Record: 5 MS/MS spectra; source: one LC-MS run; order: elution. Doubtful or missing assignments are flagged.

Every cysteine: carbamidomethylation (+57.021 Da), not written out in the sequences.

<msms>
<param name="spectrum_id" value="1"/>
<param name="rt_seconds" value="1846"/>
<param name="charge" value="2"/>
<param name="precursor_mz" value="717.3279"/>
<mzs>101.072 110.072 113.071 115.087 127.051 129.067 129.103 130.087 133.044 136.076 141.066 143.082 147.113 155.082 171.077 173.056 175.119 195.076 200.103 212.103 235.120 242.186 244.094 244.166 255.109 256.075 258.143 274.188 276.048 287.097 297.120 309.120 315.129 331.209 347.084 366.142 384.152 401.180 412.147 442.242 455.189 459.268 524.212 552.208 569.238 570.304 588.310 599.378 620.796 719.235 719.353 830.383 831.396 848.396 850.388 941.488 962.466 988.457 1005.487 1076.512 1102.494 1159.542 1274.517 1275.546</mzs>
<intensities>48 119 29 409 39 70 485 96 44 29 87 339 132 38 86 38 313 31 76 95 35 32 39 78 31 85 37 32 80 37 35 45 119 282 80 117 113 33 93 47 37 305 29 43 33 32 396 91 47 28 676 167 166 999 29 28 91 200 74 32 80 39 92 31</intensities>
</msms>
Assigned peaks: y1 +R (175.119), y2 +V (274.188), y3 +G (331.209), y4 +Q (459.268), y5 +E (588.310), y6 +M (719.353), y7 +E (848.396), y8 +R(cit) (1005.487), b2 +AA (143.082), b3 +G (200.103), b4 +D (315.129), y4-NH3 (442.242), y5-H2O (570.304), y7-H2O (830.383), y8-NH3 (988.457), y9-NH3 (1102.494), b4-H2O (297.120), b5-NH3 (412.147), b6-NH3 (569.238), a2 (115.087), int AG (129.067), int GD (173.056), int AGD (244.094), int GDN (287.097), int NR(cit)E (401.180), imm Q (101.072)
Hits:
* AAGDNR(cit)EMEQGVR (0.99)
Taxon: Homo sapiens

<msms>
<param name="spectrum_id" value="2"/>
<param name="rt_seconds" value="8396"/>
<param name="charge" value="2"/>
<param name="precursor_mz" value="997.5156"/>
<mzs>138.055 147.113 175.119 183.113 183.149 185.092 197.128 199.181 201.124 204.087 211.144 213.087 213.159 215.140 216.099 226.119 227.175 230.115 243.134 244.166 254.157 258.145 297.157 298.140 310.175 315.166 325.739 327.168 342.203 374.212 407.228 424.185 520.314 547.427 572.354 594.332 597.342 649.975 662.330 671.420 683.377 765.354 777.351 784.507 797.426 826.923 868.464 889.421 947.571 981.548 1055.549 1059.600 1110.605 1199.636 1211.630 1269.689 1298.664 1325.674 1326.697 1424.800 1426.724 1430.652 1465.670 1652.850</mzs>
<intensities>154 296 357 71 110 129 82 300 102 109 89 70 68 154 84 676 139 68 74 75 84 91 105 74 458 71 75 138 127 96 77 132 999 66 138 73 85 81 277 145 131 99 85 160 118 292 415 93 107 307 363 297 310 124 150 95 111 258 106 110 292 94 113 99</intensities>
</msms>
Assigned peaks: y1 +K (147.113), y2 +Y (310.175), y4 +PI (520.314), y5 +Y (683.377), y6 +N (797.426), y7 +A (868.464), y8 +I (981.548), y9 +E (1110.605), y10 +T (1211.630), y11 +N (1325.674), y12 +T (1426.724), y14^2+ +PQ(deam) (826.923), b2 +LL (227.175), b3 +D (342.203), a2 (199.181), int PI-CO (183.149), int DP-CO (185.092), int PI (211.144), int DP (213.087), int EI-CO (215.140), int TN (216.099), int EI (243.134)
Hits:
* LLDPQ(deam)TNTEIANYPIYK (0.95)
* LLDPQTNTEIANYPIYK at M+1 (0.05)
Taxon: Homo sapiens

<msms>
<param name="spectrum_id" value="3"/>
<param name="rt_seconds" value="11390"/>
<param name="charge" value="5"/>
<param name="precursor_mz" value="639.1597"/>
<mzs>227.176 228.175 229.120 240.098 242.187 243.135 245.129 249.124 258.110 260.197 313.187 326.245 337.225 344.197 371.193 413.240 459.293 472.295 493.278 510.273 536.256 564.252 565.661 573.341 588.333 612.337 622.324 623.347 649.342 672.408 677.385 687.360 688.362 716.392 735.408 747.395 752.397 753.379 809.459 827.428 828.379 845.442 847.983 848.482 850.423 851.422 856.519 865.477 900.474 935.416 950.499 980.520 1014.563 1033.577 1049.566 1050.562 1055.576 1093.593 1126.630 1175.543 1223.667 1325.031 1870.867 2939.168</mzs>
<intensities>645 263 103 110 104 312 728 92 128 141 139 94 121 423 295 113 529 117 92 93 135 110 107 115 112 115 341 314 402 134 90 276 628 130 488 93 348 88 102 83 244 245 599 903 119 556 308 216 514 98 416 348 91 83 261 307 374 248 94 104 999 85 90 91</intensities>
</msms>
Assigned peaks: y4 (459.293), y5 +E (588.333), y6 +Q (716.392), y7 +E (845.442), y9 +PI (1055.576), y10 +A (1126.630), y11 +P (1223.667), y11^2+ (612.337), y15^2+ (847.983), y15^3+ (565.661), b2 +LK (242.187), b5 +EFM (649.342), b8 +PPG (900.474), y7-H2O (827.428), int PSK (313.187), int PFV (344.197), int LQE (371.193), int PFVK (472.295), int PPGLQ (493.278), int KEFM (536.256), int PPGLQE (622.324), y15^2+ isotope (848.482)
Hits:
* LKEFMPPGLQELIPFVKPAPIEQEPSKK at M+1 (0.85)
Taxon: Homo sapiens

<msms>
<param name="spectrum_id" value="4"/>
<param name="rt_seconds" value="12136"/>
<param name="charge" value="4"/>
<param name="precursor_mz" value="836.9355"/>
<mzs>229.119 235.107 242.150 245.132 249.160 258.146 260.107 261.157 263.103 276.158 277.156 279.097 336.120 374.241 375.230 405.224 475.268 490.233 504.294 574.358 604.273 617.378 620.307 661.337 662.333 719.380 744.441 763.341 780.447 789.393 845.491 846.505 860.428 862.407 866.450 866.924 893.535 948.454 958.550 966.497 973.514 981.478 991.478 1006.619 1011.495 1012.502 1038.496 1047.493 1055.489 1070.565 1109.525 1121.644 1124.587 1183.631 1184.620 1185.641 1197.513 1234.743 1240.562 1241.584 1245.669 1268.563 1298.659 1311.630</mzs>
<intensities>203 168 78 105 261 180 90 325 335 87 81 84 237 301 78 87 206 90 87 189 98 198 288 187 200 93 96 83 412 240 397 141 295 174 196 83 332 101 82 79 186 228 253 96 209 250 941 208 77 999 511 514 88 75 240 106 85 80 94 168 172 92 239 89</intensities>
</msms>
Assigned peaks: y2 +NK (261.157), y3 +L (374.241), y5 +SI (574.358), y11 (1245.669), y18^2+ (991.478), y19^2+ +Q (1055.489), b2 +IY (277.156), b7 (780.447), b8 +L (893.535), b9 +L (1006.619), b10 +D (1121.644), b11 +L (1234.743), a2 (249.160), int YDG (336.120), int PHGL (405.224), int PHGLV (504.294), int PHGLVL (617.378)
Hits:
* IYPHGLVLLDLQSYDGDAQGKEEIDSILNK at M+1 (0.85)
Taxon: Homo sapiens

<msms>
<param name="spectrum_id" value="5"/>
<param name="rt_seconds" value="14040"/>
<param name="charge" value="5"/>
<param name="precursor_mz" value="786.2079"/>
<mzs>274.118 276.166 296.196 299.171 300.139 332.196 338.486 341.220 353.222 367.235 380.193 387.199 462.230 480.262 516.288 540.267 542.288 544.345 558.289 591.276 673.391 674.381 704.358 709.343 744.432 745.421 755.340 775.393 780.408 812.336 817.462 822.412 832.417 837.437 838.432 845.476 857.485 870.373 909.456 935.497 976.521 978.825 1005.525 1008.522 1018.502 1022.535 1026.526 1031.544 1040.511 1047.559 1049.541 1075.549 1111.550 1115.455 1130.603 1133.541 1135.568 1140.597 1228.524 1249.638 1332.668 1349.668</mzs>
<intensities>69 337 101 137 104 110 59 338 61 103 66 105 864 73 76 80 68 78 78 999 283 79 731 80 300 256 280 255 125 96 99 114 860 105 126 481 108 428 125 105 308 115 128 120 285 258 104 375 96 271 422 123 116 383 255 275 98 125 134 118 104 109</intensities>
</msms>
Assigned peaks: y2 +TR (276.166), y4 +GE (462.230), y5 +E (591.276), y6 +L (704.358), y7 +A (775.393), y8 +G (832.417), y9 +W (1018.502), y10 +D (1133.541), b3 +LNL (341.220), b8 (857.485), y3-H2O (387.199), b5-NH3 (542.288), b17-NH3^2+ (976.521), int NLA (299.171), int LAF (332.196)
Hits:
* LNLAFIANLFNRYPALHKPENQDIDWGALEGETR at M+1 (0.60)
* LNLAFIANLFNRYPALHKPEN(deam)QDIDWGALEGETR (0.10)
* LNLAFIANLFN(deam)RYPALHKPENQDIDWGALEGETR (0.05)
* LNLAFIANLFNRYPALHKPENQ(deam)DIDWGALEGETR (0.05)
Taxon: Homo sapiens

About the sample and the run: Species of origin: Homo sapiens. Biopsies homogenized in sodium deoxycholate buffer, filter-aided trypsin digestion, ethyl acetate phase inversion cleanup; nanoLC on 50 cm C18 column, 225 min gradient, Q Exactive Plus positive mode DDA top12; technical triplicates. Proteins were cut into peptides with trypsin. Precursor fragmentation: HCD.